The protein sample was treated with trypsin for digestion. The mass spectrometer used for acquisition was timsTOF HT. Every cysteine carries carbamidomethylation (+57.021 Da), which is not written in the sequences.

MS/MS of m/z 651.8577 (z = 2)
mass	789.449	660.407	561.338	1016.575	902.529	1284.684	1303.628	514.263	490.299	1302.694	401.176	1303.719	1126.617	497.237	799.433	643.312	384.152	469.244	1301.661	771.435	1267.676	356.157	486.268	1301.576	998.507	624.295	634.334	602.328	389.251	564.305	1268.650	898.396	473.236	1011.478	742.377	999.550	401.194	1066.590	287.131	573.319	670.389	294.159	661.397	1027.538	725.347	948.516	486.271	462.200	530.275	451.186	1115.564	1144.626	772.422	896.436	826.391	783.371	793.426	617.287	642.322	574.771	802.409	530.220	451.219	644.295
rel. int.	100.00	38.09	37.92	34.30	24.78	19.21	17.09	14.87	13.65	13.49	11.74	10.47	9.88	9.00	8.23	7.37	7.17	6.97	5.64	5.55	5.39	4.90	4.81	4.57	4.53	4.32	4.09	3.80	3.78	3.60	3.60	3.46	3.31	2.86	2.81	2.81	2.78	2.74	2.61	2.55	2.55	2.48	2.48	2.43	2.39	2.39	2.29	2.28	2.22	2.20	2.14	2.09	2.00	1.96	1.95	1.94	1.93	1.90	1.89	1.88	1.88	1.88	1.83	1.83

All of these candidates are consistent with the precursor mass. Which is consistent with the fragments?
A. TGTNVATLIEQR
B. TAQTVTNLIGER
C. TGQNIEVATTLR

Pick C, TGQNIEVATTLR. Matched b and y fragment ions: 2 for A, 1 for B and 13 for C.

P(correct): 0.99
Fragment ions:
mz,ion
389.251,y3
490.299,y4
561.338,y5
660.407,y6
789.449,y7
902.529,y8
1016.575,y9
1144.626,y10
287.131,b3
401.176,b4
514.263,b5
643.312,b6
742.377,b7
771.435,y7-H2O
772.422,y7-NH3
999.550,y9-NH3
1126.617,y10-H2O
564.305,y10-NH3^2+
384.152,b4-NH3
497.237,b5-NH3
725.347,b7-NH3
896.436,b9-H2O
486.268,a5